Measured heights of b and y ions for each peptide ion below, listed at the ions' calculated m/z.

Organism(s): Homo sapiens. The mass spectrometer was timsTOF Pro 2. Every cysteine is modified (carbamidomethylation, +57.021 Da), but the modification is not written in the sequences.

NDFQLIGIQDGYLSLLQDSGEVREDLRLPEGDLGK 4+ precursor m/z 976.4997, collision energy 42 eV
{935.487, 100} = y17++
{1351.703, 93} = y24++
{549.319, 81} = y10++
{505.204, 75} = b4
{1170.114, 71} = y21++
{377.146, 64} = b3
{618.288, 55} = b5
{731.372, 46} = b6
{788.394, 43} = b7
{618.309, 41} = y6
{1113.572, 38} = y20++
{1213.630, 34} = y22++
{715.362, 32} = y7
{984.547, 26} = y9
{1643.341, 7} = b29++

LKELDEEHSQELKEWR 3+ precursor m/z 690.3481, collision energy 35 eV
{735.852, 100} = y11++
{914.429, 80} = y14++
{606.810, 72} = y9++
{849.908, 68} = y13++
{988.521, 66} = y7
{371.229, 65} = b3
{854.923, 58} = b14++
{484.313, 55} = b4
{605.291, 55} = b10++
{669.812, 53} = b11++
{671.331, 53} = y10++
{361.198, 42} = y2
{618.336, 42} = y4
{793.366, 40} = y12++
{857.425, 34} = b7
{1209.575, 20} = b10
{731.420, 17} = y5
{860.462, 14} = y6
{978.477, 14} = y15++

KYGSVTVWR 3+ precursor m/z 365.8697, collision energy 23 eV
{561.314, 100} = y4
{460.267, 96} = y3
{361.198, 76} = y2
{436.219, 68} = b4
{636.335, 62} = b6
{535.287, 56} = b5
{349.187, 18} = b3
{281.161, 6} = y4++

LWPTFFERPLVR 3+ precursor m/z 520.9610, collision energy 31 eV
{631.356, 100} = y10++
{582.830, 27} = y9++
{484.324, 21} = y4
{532.306, 21} = y8++
{274.187, 17} = y2
{300.171, 17} = b2
{458.772, 16} = y7++
{587.806, 16} = b9++
{640.425, 15} = y5
{724.396, 14} = y11++
{769.468, 13} = y6
{916.536, 12} = y7
{1164.652, 7} = y9
{1063.605, 6} = y8

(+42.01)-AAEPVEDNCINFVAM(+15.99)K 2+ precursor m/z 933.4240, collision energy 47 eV
{294.148, 100} = y2
{611.322, 90} = y5
{464.254, 81} = y4
{365.185, 80} = y3
{1227.550, 68} = y10
{998.480, 62} = y8
{725.365, 58} = y6
{1028.399, 53} = b9
{1455.661, 44} = y12
{1356.592, 39} = y11

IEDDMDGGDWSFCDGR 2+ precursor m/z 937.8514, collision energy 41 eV
{741.298, 100} = y6
{948.325, 51} = b9
{1042.405, 44} = y8
{243.134, 43} = b2
{347.167, 42} = y3
{232.140, 39} = y2
{654.266, 39} = y5
{604.228, 38} = b5
{719.255, 36} = b6
{1402.515, 35} = y12
{473.188, 33} = b4
{1271.475, 33} = y11
{1643.562, 29} = b14
{927.378, 28} = y7
{1099.426, 25} = y9
{776.277, 25} = b7
{833.298, 24} = b8
{1134.404, 22} = b10
{1368.505, 22} = b12
{1156.448, 21} = y10
{358.161, 18} = b3
{507.198, 16} = y4
{1517.542, 14} = y13
{1221.436, 9} = b11
{1632.569, 7} = y14

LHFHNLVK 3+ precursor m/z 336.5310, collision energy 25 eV
{305.687, 100} = y5++
{757.436, 89} = y6
{325.164, 69} = b5++
{535.278, 66} = b4
{268.142, 60} = b4++
{649.320, 52} = b5
{473.308, 48} = y4
{398.219, 46} = b3
{359.265, 41} = y3
{610.367, 34} = y5

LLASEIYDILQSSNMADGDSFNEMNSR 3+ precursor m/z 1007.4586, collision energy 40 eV
{750.320, 100} = y6
{507.234, 67} = y4
{881.344, 62} = y16++
{671.770, 56} = y12++
{376.194, 55} = y3
{1001.915, 55} = y18++
{636.251, 54} = y11++
{794.312, 53} = y14++
{945.373, 50} = y17++
{1197.502, 50} = y21++
{737.290, 49} = y13++
{627.371, 49} = b6
{1342.533, 48} = y12
{984.420, 46} = y8
{897.388, 45} = y7
{1259.688, 43} = b11
{1018.546, 40} = b9
{262.151, 40} = y2
{636.277, 38} = y5
{1115.971, 36} = y20++
{1271.496, 34} = y11
{1099.447, 32} = y9
{837.828, 31} = y15++
{790.435, 30} = b7
{1131.630, 30} = b10
{514.287, 26} = b5
{1156.469, 26} = y10
{905.461, 25} = b8
{492.714, 23} = y8++
{1346.720, 23} = b12
{1678.836, 23} = b15
{1674.648, 10} = y15

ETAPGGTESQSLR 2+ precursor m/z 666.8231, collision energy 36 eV
{375.235, 100} = y3
{590.326, 88} = y5
{934.459, 50} = y9
{1102.549, 46} = y11
{719.368, 39} = y6
{820.416, 37} = y7
{877.437, 30} = y8
{1031.512, 25} = y10

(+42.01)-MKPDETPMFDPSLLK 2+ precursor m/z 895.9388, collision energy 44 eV
{557.366, 100} = y5
{672.393, 88} = y6
{643.276, 81} = b5
{744.323, 80} = b6
{260.197, 76} = y2
{1047.554, 74} = y9
{1234.512, 67} = b10
{1148.602, 65} = y10
{1277.645, 64} = y11
{819.461, 63} = y7
{950.502, 56} = y8
{514.233, 54} = b4
{1489.724, 51} = y13
{972.417, 38} = b8